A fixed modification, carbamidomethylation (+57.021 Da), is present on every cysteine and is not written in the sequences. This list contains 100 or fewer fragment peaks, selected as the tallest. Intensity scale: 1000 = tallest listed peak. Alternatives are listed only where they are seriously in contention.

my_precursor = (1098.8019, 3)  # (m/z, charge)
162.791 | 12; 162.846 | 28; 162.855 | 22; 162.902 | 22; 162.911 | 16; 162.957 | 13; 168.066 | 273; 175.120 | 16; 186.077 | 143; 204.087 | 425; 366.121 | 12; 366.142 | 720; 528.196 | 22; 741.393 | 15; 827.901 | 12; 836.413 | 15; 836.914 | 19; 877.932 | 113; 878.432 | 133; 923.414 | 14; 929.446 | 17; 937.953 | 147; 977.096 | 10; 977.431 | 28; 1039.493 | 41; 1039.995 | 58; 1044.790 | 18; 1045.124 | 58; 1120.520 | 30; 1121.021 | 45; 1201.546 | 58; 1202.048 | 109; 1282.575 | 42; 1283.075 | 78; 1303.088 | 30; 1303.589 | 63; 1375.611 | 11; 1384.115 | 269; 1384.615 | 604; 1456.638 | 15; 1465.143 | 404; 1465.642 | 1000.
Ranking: not identified
Observed mass: 3293.384 Da

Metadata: The material is from Homo sapiens. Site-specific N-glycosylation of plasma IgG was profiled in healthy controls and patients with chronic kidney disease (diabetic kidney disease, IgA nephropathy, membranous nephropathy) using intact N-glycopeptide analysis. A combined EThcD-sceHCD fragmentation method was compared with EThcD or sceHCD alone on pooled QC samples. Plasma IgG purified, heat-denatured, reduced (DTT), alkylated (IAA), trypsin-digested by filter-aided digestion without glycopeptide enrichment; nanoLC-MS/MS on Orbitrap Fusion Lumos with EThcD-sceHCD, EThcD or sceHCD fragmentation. Conditions of this sample: material: blood plasma IgG; clinical group: healthy control. The peptides result from digestion with trypsin. Instrument and fragmentation method: Orbitrap Fusion Lumos, HCD.